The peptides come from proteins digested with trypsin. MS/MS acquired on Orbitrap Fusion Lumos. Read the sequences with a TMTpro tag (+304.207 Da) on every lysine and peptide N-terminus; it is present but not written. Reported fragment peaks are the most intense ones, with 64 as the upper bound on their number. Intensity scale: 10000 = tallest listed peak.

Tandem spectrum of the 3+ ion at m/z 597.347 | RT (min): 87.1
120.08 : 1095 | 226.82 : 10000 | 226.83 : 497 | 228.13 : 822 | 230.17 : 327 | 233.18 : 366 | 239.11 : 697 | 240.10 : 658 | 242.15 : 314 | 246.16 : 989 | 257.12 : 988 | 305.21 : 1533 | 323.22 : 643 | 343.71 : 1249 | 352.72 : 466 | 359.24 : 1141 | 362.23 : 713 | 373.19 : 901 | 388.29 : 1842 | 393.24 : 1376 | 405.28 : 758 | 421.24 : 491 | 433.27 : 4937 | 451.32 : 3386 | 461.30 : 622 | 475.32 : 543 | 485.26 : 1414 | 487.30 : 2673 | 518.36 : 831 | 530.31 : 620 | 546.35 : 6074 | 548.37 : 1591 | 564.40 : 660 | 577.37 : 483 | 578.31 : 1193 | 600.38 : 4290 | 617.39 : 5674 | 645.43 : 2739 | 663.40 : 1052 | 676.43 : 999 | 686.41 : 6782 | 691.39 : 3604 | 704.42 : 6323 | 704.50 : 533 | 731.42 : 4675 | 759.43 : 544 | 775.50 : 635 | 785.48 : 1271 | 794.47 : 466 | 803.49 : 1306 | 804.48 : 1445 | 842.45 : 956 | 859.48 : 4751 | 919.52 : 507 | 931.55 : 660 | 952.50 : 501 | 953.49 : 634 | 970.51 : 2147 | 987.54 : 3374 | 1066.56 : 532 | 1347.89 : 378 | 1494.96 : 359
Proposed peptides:
  GALASVQQMIQLAR: high
PTMs: only the fixed ones | Share of listed intensity explained: 60% | Cleavages seen: 12 of 13 | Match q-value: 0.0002 | Observed mass: 1789.019 Da | Stretches of unproven order: A13-R14
Annotation:
mz,ion
228.13,int(VQ)
242.15,int(IQ)
246.16,y2
257.12,int(QQ)
305.21,whole tag
359.24,y3
362.23,b1
373.19,int(QMI)
405.28,a2
433.27,b2
487.30,y4
518.36,a3
546.35,b3
600.38,y5
617.39,b4
676.43,a5
686.41,b5-H2O
704.42,b5
731.42,y6
775.50,a6
785.48,b6-H2O
803.49,b6
842.45,y7-NH3
859.48,y7
931.55,b7
970.51,y8-NH3
987.54,y8
Likely interfering peptide: TDGILFDVFKPPK, 4+, precursor 598.11. Ions: y1 451.32, y2 548.37, b3 578.31, y3 645.43, b4 691.39, b5 804.48